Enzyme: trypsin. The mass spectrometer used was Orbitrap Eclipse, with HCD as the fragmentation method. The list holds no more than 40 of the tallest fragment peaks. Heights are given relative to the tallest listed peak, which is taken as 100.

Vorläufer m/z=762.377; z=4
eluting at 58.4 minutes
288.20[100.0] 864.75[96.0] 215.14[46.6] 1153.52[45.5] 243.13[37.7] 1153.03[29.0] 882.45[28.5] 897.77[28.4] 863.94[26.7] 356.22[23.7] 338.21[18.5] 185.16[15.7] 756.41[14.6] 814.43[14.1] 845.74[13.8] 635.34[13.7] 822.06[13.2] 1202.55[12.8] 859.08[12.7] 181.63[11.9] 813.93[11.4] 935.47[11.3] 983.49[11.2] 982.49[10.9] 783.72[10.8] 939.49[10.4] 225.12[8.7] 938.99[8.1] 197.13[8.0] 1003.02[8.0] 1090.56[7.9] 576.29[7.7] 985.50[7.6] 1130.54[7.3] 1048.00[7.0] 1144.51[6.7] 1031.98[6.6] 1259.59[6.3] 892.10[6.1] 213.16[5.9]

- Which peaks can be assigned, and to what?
  288.20: y2; 864.75: y22³⁺; 215.14: a2; 243.13: b2; 882.45: y14²⁺; 897.77: y23³⁺; 356.22: b3; 338.21: b3-H2O; 185.16: LV-CO internal; 756.41: y12²⁺; 814.43: y13²⁺ 13C; 845.74: y21³⁺; 635.34: y10²⁺; 822.06: y20³⁺; 813.93: y13²⁺; 935.47: y24³⁺; 783.72: y19³⁺; 939.49: y15²⁺ 13C; 225.12: b2-H2O; 938.99: y15²⁺; 1003.02: y16²⁺; 1259.59: y21-NH3²⁺; 213.16: LV internal

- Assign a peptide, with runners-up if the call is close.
  EILVGADNDDQLHDLEPEELRELDLR
Est. probability: 99%

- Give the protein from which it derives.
  Killer toxin-resistance protein 5 (KRE5, P22023), residues 248 to 273.

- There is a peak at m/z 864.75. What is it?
  The peak at m/z 864.75 is the ion y22³⁺, which here means the last 22 residues (GADNDDQLHDLEPEELRELDLR), charge 3+.